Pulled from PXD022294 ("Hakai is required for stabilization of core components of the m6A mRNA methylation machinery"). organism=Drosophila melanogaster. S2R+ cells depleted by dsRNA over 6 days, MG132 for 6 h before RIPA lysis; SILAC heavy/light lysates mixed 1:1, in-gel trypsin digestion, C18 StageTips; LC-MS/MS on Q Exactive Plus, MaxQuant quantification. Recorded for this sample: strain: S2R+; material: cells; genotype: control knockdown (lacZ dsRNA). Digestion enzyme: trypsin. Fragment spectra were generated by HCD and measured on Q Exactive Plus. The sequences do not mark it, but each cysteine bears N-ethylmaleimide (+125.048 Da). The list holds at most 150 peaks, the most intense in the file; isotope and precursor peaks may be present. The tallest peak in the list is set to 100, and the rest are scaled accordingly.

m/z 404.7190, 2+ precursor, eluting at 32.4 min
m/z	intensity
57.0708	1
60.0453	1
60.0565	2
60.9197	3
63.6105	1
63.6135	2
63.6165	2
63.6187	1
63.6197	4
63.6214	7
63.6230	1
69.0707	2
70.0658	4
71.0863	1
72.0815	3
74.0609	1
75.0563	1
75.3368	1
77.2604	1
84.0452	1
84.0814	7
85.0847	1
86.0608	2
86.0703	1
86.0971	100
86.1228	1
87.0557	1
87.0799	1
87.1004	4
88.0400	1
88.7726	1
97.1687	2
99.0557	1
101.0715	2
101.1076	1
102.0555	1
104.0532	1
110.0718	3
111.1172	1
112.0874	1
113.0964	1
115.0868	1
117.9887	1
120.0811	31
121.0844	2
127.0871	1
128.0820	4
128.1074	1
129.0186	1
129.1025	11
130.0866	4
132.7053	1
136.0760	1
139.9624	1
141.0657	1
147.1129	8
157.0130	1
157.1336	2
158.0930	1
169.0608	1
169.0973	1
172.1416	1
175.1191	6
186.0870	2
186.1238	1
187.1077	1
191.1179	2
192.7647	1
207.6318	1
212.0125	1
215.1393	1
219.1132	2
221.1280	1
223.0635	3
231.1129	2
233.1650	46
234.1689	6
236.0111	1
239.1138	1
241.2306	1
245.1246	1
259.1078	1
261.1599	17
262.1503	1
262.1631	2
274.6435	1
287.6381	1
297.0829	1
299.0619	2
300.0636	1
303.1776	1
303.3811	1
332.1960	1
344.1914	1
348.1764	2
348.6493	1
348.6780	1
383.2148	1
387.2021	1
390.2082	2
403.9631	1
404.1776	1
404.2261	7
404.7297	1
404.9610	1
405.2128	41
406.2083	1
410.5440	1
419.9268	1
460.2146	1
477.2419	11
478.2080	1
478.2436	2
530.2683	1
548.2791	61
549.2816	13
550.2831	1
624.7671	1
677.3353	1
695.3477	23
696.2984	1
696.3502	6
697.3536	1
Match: IFASQSR
Assignment confidence: secure
Matched intensity: 65% | Stretches of unproven order: none
Fragment matches: y1 +R 175.1191, y2 +S 262.1503, y3 +Q 390.2082, y4 +S 477.2419, y5 +A 548.2791, y5(2+) 274.6435, y6 +F 695.3477, y6(2+) 348.1764, b2 +IF 261.1599, b3 +A 332.1960, y1-NH3 158.0930, y2-NH3 245.1246, y4-NH3 460.2146, y6-H2O 677.3353, a2 233.1650, internal FA-CO 191.1179, internal FA 219.1132, Imm-S 60.0453, Imm-Q-NH3 84.0452, Imm-L/I 86.0971, Imm-Q 101.0715, Imm-R-NH3 112.0874, Imm-F 120.0811, Imm-F isotope 121.0844, a2 isotope 234.1689, b2 isotope 262.1631, y6(2+) isotope 348.6780, y4 isotope 478.2436, y5 isotope 549.2816, y5 2nd isotope 550.2831, y6 isotope 696.3502, y6 2nd isotope 697.3536